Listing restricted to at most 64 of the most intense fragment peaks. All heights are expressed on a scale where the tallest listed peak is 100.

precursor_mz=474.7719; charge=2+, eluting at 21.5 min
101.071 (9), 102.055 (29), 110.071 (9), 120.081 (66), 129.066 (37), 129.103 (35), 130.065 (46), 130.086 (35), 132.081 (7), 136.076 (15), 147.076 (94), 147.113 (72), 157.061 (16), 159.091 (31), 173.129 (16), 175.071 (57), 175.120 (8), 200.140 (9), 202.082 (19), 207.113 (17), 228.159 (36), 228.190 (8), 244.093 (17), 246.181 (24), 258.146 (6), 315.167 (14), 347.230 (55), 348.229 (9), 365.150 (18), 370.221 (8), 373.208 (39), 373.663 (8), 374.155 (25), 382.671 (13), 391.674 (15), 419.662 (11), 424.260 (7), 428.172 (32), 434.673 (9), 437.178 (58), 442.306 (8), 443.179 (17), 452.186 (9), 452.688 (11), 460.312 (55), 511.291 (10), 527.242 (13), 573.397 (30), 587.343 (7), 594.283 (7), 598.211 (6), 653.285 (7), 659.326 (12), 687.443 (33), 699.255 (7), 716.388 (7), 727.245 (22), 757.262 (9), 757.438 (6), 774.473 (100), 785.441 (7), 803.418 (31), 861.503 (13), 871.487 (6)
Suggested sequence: SSSNILTVK
Confidence in the match: 99%
Close rivals: none in contention
Modified residues: none
Elemental formula: C40H73N11O15
Monoisotopic mass: 947.5288 Da
Mass error: +0.5 ppm
Bond coverage: 8 of 8
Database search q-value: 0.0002
Order taken from the database: none
Fragment ions:
129.103,y1-18
130.086,y1-17
147.076,a2
147.113,y1
157.061,b2-18
175.071,b2
202.082,internal SN
244.093,b3-18
246.181,y2
315.167,internal SNI
347.230,y3
442.306,y4-18
460.312,y4
573.397,y5
687.443,y6
774.473,y7
861.503,y8

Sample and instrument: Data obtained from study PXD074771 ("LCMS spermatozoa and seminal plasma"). This sample is of Equus caballus origin. Sample conditions: material: spermatozoa (semen pellet). Proteolysis: trypsin. Instrument and fragmentation method: Q Exactive HF, HCD.